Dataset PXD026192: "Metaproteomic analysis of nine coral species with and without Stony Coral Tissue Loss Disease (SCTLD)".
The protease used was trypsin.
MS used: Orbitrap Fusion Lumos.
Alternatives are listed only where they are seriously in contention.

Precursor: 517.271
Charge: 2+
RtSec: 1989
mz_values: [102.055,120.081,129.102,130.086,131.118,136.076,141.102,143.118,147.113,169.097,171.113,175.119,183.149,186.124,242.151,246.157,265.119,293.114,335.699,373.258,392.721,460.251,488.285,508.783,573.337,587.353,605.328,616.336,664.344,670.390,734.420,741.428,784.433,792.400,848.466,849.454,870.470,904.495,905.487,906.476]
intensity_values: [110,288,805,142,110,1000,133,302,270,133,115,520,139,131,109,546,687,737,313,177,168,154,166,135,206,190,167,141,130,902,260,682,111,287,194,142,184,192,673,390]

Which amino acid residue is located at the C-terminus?
It is arginine (R).

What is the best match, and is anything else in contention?
* YEAPLVN(+0.98)AR, probability 99%

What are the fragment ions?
{"136.076": "imm. Y", "670.390": "y6", "293.114": "b2", "265.119": "a2", "741.428": "y7", "246.157": "y2", "175.119": "y1", "335.699": "y6^2+", "573.337": "y5", "870.470": "y8", "460.251": "y4", "169.097": "internal AP", "141.102": "internal AP-CO", "102.055": "imm. E"}

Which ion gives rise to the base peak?
The identity of the m/z 136.076 peak is imm. Y: the immonium ion of tyrosine.